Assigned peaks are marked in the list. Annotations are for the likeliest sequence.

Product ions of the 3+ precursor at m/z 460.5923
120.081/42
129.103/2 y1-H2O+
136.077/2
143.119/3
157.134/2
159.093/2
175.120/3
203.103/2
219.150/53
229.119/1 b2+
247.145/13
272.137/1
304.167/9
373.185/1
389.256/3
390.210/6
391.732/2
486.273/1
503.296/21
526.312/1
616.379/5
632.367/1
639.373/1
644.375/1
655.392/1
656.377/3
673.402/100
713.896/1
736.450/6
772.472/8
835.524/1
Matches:
- VEVVVDDGIAHVK, 45%
Probable second peptide in the scan: FVGILTNR (2+), giving y1+ 175.120, b2+ 247.145, b3+ 304.167, y3+ 390.210, y4+ 503.296, y5+ 616.379, y6+ 673.402, y7+ 772.472

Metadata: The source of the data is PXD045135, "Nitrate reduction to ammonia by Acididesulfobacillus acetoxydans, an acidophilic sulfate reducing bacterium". The sample is from Acididesulfobacillus acetoxydans. The sample: strain: DSM 29876; material: cells; medium: anoxic basal medium with glycerol and yeast extract; time: mid-exponential phase; treatment: nitrate as electron acceptor (20 mM nitrate). Proteolysis was carried out with trypsin. Which instrument and fragmentation? Orbitrap Exploris 480 and HCD.